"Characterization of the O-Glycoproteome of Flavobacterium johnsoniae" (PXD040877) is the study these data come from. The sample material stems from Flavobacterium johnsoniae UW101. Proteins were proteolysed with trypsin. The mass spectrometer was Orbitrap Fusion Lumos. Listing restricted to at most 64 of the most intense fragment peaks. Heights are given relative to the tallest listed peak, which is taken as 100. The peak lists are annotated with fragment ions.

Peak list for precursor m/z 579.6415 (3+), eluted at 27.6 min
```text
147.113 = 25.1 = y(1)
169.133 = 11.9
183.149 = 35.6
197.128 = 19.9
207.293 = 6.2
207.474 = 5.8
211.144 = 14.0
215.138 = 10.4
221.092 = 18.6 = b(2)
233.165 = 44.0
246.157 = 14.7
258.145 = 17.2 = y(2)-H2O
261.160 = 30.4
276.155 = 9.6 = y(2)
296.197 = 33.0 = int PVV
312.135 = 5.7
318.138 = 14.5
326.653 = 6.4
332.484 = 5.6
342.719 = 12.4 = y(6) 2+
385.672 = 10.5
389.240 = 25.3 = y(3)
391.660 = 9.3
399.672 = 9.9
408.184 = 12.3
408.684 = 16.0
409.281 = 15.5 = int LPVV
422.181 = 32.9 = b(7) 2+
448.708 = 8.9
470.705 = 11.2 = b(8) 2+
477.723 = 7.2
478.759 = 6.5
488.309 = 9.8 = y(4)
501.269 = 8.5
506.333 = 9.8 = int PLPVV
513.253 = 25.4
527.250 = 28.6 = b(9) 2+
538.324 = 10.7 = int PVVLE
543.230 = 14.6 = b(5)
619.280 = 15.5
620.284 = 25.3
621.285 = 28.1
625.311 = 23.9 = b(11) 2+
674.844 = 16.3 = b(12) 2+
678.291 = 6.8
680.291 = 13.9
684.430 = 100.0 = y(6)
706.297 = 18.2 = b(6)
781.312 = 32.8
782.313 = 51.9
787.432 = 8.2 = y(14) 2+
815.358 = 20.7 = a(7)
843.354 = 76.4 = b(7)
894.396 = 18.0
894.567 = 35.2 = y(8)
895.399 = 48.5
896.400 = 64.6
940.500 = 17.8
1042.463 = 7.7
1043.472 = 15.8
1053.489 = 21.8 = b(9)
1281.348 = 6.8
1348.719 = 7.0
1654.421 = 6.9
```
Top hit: YGAHNYHPLPVVLEK
Est. probability: 99%
Precursor mass error: -1.1 ppm
Backbone bonds with an ion: 11 of 14
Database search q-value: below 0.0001
Protein match: ornithine aminotransferase (Fjoh_4657, A5FAX1)
Measured neutral mass: 1735.903 Da